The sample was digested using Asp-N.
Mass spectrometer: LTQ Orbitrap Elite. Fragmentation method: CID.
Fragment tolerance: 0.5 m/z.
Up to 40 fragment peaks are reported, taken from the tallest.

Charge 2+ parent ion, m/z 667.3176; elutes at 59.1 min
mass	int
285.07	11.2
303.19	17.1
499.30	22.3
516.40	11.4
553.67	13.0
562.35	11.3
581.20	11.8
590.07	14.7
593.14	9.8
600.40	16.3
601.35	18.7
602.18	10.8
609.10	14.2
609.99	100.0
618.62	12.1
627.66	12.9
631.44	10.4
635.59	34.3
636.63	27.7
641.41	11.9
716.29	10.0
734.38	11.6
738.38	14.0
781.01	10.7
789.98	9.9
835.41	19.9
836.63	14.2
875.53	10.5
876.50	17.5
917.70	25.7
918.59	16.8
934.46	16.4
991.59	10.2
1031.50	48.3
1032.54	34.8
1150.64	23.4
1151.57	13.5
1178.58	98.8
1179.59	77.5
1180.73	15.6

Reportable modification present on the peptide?
None to report.

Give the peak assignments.
y2 +FH 303.19
y6 734.38
y7 +T 835.41
y8 +R 991.59
y10^2+ +NL 609.99
b4 499.30
b5 +T 600.40
b9 1031.50
b9^2+ 516.40
b10 +F 1178.58
y2-H2O 285.07
y4-H2O 562.35
a10 1150.64
b9 iso1 1032.54
b10 iso1 1179.59

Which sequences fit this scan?
#1 DNLRTGPYNFH (prob. 0.99)

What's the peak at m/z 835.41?
Ion y7 is the peak at m/z 835.41: the last 7 residues (TGPYNFH), charge 1+.

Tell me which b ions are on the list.
b4, b5, b9 and b10.